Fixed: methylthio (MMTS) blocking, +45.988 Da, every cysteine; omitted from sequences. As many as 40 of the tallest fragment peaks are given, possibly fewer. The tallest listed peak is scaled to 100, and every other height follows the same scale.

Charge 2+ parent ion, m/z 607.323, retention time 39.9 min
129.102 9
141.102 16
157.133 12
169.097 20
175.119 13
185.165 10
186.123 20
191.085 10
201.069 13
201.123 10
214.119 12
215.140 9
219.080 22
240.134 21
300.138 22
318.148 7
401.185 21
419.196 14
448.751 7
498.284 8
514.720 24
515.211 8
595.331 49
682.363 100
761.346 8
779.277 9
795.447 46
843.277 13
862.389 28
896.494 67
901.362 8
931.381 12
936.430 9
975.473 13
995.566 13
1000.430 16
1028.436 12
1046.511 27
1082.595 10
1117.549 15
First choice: MSVTISPVSHR (confidence 0.99)
Explained intensity: 57%; Backbone bonds with an ion: 7 of 10; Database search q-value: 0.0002; Species: Rattus norvegicus; Residues the ladder does not order: P7-H10
Matched peaks: 175.119 -> y1+, 191.085 -> a2+, 201.069 -> b2-H2O+, 201.123 -> internal VT, 215.140 -> internal TI, 219.080 -> b2+, 300.138 -> b3-H2O+, 318.148 -> b3+, 401.185 -> b4-H2O+, 419.196 -> b4+, 448.751 -> y8++, 595.331 -> y5+, 682.363 -> y6+, 795.447 -> y7+, 896.494 -> y8+, 995.566 -> y9+, 1082.595 -> y10+

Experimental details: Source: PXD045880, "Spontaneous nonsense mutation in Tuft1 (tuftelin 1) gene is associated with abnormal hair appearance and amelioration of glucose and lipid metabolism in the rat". The sample derives from Rattus norvegicus. Conditions of this sample: strain: BXH6 recombinant inbred; material: liver; genotype: Tuft1 nonsense mutant. The proteins underwent trypsin digestion. The peptide ions were fragmented by HCD; the mass spectrometer was Orbitrap Exploris 480.